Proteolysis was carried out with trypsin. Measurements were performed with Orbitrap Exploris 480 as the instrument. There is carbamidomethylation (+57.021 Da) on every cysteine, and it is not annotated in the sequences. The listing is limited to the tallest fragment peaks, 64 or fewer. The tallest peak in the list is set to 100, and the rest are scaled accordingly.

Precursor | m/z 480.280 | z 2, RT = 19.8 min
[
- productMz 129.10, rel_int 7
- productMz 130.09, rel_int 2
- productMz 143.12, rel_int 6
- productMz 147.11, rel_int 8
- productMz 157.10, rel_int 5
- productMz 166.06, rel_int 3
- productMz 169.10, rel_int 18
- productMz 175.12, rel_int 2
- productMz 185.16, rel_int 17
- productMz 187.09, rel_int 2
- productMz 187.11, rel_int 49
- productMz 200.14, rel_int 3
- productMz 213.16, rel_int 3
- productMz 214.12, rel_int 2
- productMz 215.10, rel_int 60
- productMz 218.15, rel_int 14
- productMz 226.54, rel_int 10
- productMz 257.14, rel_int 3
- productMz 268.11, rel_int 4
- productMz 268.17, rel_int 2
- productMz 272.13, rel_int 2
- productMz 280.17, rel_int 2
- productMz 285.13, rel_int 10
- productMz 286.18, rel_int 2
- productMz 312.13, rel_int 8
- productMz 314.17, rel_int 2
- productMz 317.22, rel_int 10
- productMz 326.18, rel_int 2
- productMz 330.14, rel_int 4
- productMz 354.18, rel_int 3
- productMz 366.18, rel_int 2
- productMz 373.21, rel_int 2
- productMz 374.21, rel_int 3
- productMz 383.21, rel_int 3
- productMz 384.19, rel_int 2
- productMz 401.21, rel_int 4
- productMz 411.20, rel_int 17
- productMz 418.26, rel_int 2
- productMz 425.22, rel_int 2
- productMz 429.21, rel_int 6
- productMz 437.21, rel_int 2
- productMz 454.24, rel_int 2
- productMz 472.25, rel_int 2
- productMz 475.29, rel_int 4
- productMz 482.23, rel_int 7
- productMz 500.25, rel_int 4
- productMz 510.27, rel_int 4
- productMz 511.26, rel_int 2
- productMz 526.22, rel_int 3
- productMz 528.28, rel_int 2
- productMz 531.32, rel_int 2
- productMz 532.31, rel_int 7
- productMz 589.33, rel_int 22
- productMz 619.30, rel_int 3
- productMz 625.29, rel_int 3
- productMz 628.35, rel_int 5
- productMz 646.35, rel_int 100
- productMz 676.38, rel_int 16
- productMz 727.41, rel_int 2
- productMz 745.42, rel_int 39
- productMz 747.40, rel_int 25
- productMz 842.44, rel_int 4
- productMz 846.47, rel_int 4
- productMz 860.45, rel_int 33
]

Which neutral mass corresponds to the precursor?
958.545 Da, i.e. (m/z − 1.00728) × 2.

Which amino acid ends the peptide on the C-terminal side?
It is lysine (K).

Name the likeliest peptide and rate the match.
IVTGASGGIGK
Reliability: very high

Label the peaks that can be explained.
646.35 y8, 187.11 y2-NH3, 747.40 y9, 589.33 y7, 185.16 a2, 317.22 y3, 147.11 y1, 129.10 y1-H2O, 628.35 y8-H2O, 846.47 y10, 213.16 b2, 374.21 y9^2, 130.09 y1-NH3

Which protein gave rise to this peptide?
Ketoreductase domain-containing protein (Ferpe_0886, H9UBV5), residues 10 to 20.